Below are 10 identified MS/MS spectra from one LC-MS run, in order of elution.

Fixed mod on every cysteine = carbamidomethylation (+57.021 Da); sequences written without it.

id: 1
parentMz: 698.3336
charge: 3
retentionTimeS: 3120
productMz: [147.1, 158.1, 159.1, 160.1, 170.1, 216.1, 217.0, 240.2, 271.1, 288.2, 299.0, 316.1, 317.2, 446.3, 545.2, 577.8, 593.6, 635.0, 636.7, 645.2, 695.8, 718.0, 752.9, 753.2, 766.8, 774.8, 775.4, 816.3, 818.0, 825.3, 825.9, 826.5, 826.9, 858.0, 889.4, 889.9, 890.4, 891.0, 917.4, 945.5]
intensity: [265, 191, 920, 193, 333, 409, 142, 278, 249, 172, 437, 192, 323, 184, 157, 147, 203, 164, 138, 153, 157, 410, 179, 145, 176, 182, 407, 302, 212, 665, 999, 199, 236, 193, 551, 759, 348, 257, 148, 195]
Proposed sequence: WEKTDSFSCNVRHEGLK [90%]
Elemental formula: C90H137N27O29S
Theoretical neutral mass: 2091.9796 Da
Mass error: -0.3 ppm
Cleavages seen: 7 of 16
Precursor neutral mass: 2091.979 Da
Fragment annotation: y1 (147.1) | W immonium (159.1) | a2 (288.2) | b2 (316.1) | y3 (317.2) | y4 (446.3) | b4 (545.2) | y13^2 (774.8) | y14^2 (825.3) | y15^2 (889.9) | b15^2 (917.4)

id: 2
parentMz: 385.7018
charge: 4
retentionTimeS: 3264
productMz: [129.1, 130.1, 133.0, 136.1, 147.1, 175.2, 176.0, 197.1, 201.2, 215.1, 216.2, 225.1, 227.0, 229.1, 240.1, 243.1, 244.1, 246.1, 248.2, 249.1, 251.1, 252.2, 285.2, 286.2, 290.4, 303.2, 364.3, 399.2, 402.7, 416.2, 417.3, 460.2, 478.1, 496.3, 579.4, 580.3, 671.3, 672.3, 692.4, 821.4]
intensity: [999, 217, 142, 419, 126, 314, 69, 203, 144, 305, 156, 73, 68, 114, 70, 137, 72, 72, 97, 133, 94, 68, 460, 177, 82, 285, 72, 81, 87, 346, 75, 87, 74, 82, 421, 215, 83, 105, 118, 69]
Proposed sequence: SKEDCVEIYIKR [99%]
Elemental formula: C66H110N18O22S
Theoretical neutral mass: 1538.7763 Da
Mass error: +1.2 ppm
Cleavages seen: 7 of 11
Species: Mus musculus
Precursor neutral mass: 1538.778 Da
Fragment annotation: Y immonium (136.1) | y1 (175.2) | y2-18 (285.2) | y4^2 (290.4) | y2 (303.2) | y9^3 or y3-17 (399.2) | y6-17^2 or y6-18^2 (402.7) | y3 (416.2) | y3 13C (417.3) | b4 (460.2) | y4 (579.4) | y4 13C (580.3) | y5 (692.4) | y6 (821.4)

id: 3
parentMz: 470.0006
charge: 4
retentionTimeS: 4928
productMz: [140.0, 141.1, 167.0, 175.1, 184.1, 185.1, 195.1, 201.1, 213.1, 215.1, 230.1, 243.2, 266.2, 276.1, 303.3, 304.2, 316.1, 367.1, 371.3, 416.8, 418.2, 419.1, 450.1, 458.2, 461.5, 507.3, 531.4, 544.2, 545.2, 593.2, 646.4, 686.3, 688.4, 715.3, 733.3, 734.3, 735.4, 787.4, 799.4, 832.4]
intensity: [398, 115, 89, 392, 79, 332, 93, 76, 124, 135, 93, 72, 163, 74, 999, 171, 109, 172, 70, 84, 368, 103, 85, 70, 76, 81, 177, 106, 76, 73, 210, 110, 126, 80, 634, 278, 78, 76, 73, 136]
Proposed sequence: QTQGM(ox)IKELVSDLDKR [99%]
Elemental formula: C78H137N23O28S
Theoretical neutral mass: 1875.9724 Da
Mass error: +0.5 ppm
Cleavages seen: 10 of 15
Species: Mus musculus
Precursor neutral mass: 1875.973 Da
Fragment annotation: y1 (175.1) | b2-17 (213.1) | b2 (230.1) | y4^2 (266.2) | y2 (303.3) | y8^3 (316.1) | y6^2 (367.1) | y7^2 (416.8) | y3 (418.2) | y3 13C (419.1) | y13^3 (507.3) | y4 (531.4) | b5-18 (544.2) | y5 (646.4) | y6-18 (715.3) | y6 (733.3) | y6 13C (734.3) | y7 (832.4)

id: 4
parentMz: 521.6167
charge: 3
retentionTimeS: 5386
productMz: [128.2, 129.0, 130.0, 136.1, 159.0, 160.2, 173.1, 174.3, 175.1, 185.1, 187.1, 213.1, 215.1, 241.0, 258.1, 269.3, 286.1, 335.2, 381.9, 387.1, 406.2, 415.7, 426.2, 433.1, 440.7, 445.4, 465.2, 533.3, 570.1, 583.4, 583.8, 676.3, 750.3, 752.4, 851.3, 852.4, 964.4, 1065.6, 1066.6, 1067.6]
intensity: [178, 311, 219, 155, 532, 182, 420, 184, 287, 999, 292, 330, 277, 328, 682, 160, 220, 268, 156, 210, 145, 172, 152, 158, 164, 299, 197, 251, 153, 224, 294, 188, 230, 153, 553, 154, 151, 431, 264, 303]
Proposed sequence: VLWVTLTGTKECR [99%]
Elemental formula: C69H115N19O20S
Theoretical neutral mass: 1561.8286 Da
Mass error: -0.2 ppm
Cleavages seen: 7 of 12
Species: Mus musculus
Precursor neutral mass: 1561.828 Da
Fragment annotation: W immonium (159.0) | y1 (175.1) | a2 (185.1) | b2 (213.1) | y2 (335.2) | y7^2 (426.2) | y9^2 (533.3) | y5-17 or y11^2 (676.3) | y6 (750.3) | y7 (851.3) | y7 13C (852.4) | y8 (964.4) | y9 (1065.6) | y9 13C (1066.6)

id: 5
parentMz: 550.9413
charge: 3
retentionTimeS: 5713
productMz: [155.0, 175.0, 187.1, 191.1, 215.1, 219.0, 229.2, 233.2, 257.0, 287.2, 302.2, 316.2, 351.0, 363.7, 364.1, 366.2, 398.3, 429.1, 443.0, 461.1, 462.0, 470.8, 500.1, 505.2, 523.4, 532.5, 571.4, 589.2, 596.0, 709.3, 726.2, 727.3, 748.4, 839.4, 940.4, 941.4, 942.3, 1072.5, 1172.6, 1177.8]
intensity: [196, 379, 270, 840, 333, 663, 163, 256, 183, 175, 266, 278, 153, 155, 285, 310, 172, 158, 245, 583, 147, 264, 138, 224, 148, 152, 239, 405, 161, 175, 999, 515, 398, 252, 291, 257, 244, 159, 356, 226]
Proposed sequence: M(ox)AFLTMTLHQGGATR [98%]
Elemental formula: C70H115N21O21S2
Theoretical neutral mass: 1649.8018 Da
Mass error: +0.2 ppm
Cleavages seen: 9 of 14
Species: Mus musculus
Precursor neutral mass: 1649.802 Da
Fragment annotation: y1 (175.0) | a2 (191.1) | b2 (219.0) | y7^2 (364.1) | b3 (366.2) | y5 (461.1) | y5 13C (462.0) | y9^2 (470.8) | y6-18 (571.4) | y6 (589.2) | b10^2 (596.0) | y7-17 (709.3) | y7 (726.2) | y7 13C (727.3) | y8 (839.4) | y9 (940.4) | y11 (1172.6)

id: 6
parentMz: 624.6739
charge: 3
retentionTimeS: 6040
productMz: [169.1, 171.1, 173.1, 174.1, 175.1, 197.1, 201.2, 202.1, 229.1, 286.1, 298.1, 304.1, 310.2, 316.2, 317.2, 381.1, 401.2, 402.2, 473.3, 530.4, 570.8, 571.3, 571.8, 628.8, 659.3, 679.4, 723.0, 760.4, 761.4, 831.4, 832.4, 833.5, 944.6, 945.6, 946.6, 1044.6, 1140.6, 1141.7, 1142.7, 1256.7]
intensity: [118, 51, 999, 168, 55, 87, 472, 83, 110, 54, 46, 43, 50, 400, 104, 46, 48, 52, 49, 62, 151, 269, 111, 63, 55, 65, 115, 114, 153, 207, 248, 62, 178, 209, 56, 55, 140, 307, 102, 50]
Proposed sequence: SLDLSTDPVLATEKINR [99%]
Elemental formula: C80H138N22O29
Theoretical neutral mass: 1871.0000 Da
Mass error: -0.1 ppm
Cleavages seen: 11 of 16
Species: Mus musculus
Precursor neutral mass: 1871.000 Da
Fragment annotation: a2 (173.1) | b2 (201.2) | b3-18 (298.1) | b3 (316.2) | a4 (401.2) | y3 (402.2) | y8^2 (473.3) | y4 (530.4) | y10^2 (571.3) | y11^2 (628.8) | y5 (659.3) | y12^2 (679.4) | y6 (760.4) | y7 (831.4) | y8 (944.6) | y10 (1140.6)

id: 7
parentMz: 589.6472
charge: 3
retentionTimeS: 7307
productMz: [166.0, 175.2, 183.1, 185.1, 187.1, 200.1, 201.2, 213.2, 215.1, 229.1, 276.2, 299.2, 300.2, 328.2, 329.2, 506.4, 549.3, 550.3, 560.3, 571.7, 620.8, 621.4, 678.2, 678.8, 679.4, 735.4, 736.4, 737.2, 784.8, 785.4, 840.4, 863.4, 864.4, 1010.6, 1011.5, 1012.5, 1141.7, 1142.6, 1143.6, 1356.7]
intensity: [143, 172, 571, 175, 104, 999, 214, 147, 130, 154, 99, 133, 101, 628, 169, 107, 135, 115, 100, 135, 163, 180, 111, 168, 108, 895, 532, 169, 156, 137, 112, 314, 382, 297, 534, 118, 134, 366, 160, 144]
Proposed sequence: AQVLDVMFKGEIFNR [99%]
Elemental formula: C80H127N21O22S
Theoretical neutral mass: 1765.9185 Da
Mass error: +0.7 ppm
Cleavages seen: 10 of 14
Species: Mus musculus
Precursor neutral mass: 1765.920 Da
Fragment annotation: y1 (175.2) | b2-17 (183.1) | b2 (200.1) | b3 (299.2) | y4 (549.3) | y9^2 (571.7) | y10^2 (620.8) | y11^2 (678.8) | y6 (735.4) | y6 13C (736.4) | y13^2 (784.8) | y7 (863.4) | y8 (1010.6) | y9 (1141.7)

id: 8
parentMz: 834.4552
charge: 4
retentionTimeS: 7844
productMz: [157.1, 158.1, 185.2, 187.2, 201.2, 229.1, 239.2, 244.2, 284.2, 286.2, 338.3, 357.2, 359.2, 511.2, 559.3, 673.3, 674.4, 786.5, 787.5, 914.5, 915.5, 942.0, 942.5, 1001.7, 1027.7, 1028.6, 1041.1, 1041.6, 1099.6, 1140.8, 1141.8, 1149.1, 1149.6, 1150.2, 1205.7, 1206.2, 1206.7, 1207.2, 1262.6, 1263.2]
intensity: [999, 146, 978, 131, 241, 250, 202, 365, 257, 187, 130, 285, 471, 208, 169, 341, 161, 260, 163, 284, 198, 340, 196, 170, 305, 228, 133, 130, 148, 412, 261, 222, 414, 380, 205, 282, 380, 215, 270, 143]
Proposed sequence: ALVEGVDQLLTDYQIKDGHVILQLNSIPSR [90%]
Elemental formula: C148H244N40O47
Theoretical neutral mass: 3333.7933 Da
Mass error: -0.5 ppm
Cleavages seen: 13 of 29
Species: Mus musculus
Precursor neutral mass: 3333.792 Da
Fragment annotation: a2 or y1-18 (157.1) | b2 (185.2) | y2-18 (244.2) | b3 (284.2) | y3 (359.2) | y5 (559.3) | y6 (673.3) | y6 13C (674.4) | y7 (786.5) | y7 13C (787.5) | y8 (914.5) | y8 13C (915.5) | b17-18^2 (942.5) | y9 (1027.7) | y9 13C (1028.6) | y18^2 (1041.1) | y10 (1140.8) | y10 13C (1141.8) | y20^2 (1149.1) | y21^2 (1205.7) | y22^2 (1262.6)

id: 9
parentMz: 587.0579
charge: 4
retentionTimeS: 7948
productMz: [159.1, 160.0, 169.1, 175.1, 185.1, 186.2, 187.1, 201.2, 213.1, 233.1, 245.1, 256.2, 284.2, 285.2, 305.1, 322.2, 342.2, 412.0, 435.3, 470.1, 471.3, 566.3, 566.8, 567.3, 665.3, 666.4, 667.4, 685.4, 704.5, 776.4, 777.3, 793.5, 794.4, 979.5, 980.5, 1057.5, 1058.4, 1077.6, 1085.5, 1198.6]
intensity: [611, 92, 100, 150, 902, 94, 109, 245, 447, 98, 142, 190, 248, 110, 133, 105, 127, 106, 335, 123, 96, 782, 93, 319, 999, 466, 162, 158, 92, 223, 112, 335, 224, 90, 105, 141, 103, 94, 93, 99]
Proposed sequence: IVEGWDAEKGIAPWQVMLFR [99%]
Elemental formula: C110H165N27O28S
Theoretical neutral mass: 2344.2038 Da
Mass error: -0.6 ppm
Cleavages seen: 11 of 19
Species: Mus musculus
Precursor neutral mass: 2344.202 Da
Fragment annotation: W immonium (159.1) | y1 (175.1) | a2 (185.1) | b2 (213.1) | y2-17 (305.1) | y2 (322.2) | b3 (342.2) | y3 (435.3) | y4 (566.3) | y5 (665.3) | y5 13C (666.4) | y6-17 (776.4) | y6-17 13C (777.3) | y6 (793.5) | y7 (979.5) | b10 (1085.5) | b11 (1198.6)

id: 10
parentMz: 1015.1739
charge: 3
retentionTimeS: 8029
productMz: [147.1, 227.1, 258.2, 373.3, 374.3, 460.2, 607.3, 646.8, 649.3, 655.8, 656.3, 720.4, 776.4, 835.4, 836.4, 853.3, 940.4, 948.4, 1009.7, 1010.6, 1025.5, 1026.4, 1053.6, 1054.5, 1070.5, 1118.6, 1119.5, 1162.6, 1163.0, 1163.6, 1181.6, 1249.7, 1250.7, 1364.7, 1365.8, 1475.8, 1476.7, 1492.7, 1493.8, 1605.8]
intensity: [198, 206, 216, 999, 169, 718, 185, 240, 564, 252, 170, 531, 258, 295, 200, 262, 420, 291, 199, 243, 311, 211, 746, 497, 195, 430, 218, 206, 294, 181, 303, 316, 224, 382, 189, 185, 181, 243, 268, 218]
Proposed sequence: FRTEDGFSLKEQLQDMGLIDLFSPEK [99%]
Elemental formula: C136H211N33O44S
Theoretical neutral mass: 3042.5008 Da
Mass error: -0.3 ppm
Cleavages seen: 17 of 25
Species: Mus musculus
Precursor neutral mass: 3042.500 Da
Fragment annotation: y1 (147.1) | y2-18 (258.2) | y3 (373.3) | y3 13C (374.3) | y4 (460.2) | y5 (607.3) | b5 (649.3) | b11^2 or b17-18^3 (655.8) | y6 (720.4) | b13^2 (776.4) | y7 (835.4) | b7 (853.3) | b8 (940.4) | y8 (948.4) | a9 (1025.5) | b9 (1053.6) | b9 13C (1054.5) | y10 (1118.6) | y10 13C (1119.5) | b20^2 (1163.0) | b10 (1181.6) | y11 (1249.7) | y11 13C (1250.7) | y12 (1364.7) | y12 13C (1365.8) | y13-17 (1475.8) | y13-17 13C (1476.7) | y13 (1492.7) | y13 13C (1493.8) | y14 (1605.8)

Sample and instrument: The biological material was derived from Mus musculus. Proteolysis was carried out with trypsin. Expect fragment mass errors of up to 0.5 m/z.